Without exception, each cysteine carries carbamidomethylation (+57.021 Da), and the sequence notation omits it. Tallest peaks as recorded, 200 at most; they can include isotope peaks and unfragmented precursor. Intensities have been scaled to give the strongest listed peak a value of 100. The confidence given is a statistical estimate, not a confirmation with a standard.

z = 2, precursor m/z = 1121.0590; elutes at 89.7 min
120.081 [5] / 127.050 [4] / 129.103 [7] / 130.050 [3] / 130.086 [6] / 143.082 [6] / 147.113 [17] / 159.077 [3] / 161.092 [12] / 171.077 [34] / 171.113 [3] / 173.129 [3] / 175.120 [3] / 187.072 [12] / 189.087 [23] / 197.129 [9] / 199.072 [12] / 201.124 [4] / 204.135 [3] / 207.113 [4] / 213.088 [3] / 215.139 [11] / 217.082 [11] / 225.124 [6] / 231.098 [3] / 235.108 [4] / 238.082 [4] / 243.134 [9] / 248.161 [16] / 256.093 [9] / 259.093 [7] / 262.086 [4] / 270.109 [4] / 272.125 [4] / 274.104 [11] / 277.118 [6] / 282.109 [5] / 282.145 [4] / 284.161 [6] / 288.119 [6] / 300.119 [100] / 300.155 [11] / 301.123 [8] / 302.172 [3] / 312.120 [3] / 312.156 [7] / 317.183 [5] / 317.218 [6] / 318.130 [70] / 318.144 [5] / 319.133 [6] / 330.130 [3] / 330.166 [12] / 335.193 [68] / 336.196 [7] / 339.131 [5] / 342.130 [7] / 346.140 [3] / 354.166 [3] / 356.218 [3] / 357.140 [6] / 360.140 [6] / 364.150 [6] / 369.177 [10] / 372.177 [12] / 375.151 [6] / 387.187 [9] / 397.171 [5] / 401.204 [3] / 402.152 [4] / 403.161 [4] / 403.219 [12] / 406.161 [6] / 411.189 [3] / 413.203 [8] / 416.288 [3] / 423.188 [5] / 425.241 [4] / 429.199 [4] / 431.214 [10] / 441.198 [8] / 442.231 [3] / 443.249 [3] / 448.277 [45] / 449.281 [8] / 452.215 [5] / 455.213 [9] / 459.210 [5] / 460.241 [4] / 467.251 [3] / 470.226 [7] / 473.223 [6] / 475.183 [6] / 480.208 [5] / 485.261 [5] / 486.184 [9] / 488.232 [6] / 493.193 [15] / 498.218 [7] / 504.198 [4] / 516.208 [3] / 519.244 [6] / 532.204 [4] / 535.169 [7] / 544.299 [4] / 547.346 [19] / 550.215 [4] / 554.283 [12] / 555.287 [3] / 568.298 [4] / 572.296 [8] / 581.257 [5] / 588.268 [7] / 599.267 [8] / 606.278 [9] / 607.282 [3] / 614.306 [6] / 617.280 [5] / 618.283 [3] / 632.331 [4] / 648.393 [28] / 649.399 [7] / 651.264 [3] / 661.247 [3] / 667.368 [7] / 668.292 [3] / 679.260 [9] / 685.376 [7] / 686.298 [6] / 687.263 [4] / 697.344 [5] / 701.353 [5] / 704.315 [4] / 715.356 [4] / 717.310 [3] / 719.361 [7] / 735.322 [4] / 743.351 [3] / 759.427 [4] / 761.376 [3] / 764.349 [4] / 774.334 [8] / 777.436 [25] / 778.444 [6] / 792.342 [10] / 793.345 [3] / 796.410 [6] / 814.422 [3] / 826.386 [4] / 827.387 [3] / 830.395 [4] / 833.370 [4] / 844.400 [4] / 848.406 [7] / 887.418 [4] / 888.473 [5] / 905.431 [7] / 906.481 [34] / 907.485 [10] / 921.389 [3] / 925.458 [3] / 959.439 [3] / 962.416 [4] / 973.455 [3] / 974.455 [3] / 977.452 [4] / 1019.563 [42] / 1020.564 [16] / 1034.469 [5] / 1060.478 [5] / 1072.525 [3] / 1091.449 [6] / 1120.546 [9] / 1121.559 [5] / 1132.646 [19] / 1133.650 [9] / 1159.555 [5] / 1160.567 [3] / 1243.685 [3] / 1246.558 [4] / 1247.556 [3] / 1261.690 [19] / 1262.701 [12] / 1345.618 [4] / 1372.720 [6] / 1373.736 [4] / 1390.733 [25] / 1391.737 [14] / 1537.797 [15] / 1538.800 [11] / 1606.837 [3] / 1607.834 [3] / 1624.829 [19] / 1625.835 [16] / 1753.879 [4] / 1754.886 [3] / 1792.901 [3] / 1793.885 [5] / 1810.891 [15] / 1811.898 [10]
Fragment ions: 147.11 y1, 248.16 y2, 335.19 y3, 448.28 y4, 547.35 y5, 648.39 y6, 777.44 y7, 906.48 y8, 1019.56 y9, 1132.65 y10, 1261.69 y11, 1390.73 y12, 1537.80 y13, 1624.83 y14, 1753.88 y15, 1810.89 y16, 189.09 b2, 318.13 b3, 431.21 b4, 488.23 b5, 617.28 b6, 704.32 b7, 129.10 y1-H2O, 130.09 y1-NH3, 317.18 y3-H2O, 759.43 y7-H2O, 888.47 y8-H2O, 1243.69 y11-H2O, 1372.72 y12-H2O, 1792.90 y16-H2O, 1793.89 y16-NH3, 171.08 b2-H2O, 300.12 b3-H2O, 413.20 b4-H2O, 470.23 b5-H2O, 599.27 b6-H2O, 686.30 b7-H2O, 833.37 b8-H2O, 962.42 b9-H2O, 1091.45 b10-H2O, 161.09 a2, 403.22 a4, 460.24 a5, 159.08 internal-GE-CO, 171.11 internal-IG, 173.13 internal-TV-CO, 187.07 internal-GE, 199.07 internal-SQ[Deamidated]-H2O, 201.12 internal-TV, 207.11 internal-SF-CO, 213.09 internal-ET-H2O, 215.14 internal-Q[Deamidated]I-CO, 217.08 internal-SQ[Deamidated], 231.10 internal-ET, 235.11 internal-SF, 243.13 internal-Q[Deamidated]I, 256.09 internal-GES-H2O, 259.09 internal-EE, 274.10 internal-GES, 277.12 internal-FE, 284.16 internal-IST-H2O, 300.16 internal-Q[Deamidated]IG, 302.17 internal-IST, 312.16 internal-SQ[Deamidated]I-H2O, 330.17 internal-SQ[Deamidated]I, 342.13 internal-EET-H2O, 346.14 internal-ESF-H2O, 354.17 internal-EEI-H2O, 356.22 internal-EIL, 360.14 internal-EET, 364.15 internal-ESF, 372.18 internal-EEI, 387.19 internal-SQ[Deamidated]IG, 406.16 internal-FEE, 429.20 internal-Q[Deamidated]IGE, 443.25 internal-ETVI, 459.21 internal-EETV, 473.22 internal-LEET, 485.26 internal-EEIL, 493.19 internal-ESFE, 519.24 internal-FEEI, 120.08 immonium F, 301.12 b3-H2O iso1, 319.13 b3 iso1, 336.20 y3 iso1, 449.28 y4 iso1, 618.28 b6 iso1, 649.40 y6 iso1, 778.44 y7 iso1, 907.49 y8 iso1, 1020.56 y9 iso1, 1133.65 y10 iso1, 1262.70 y11 iso1, 1391.74 y12 iso1, 1538.80 y13 iso1, 1625.84 y14 iso1, 1754.89 y15 iso1, 1811.90 y16 iso1
Possible identities: {"TSQ[Deamidated]IGESFEEILEETVISTK": "firm, 99%"}
Modified residues: deamidation on Q3 | Intensity explained: 70% | Cleavages seen: 18 of 19 | Species: Homo sapiens | Neutral mass: 2240.103 Da | Order taken from the database: T1-S2

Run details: This one is from Homo sapiens. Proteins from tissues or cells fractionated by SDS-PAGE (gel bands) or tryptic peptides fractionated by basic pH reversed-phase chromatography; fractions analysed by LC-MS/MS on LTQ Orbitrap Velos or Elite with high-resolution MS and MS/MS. Experimental condition: clinical group: histologically normal; time: fetal; material: brain; extract: basic reversed-phase peptide fractionation; method: basic reversed-phase fractionation, LTQ Orbitrap Elite; fraction: 01. Proteins were cut into peptides with trypsin. The experiment used HCD for fragmentation.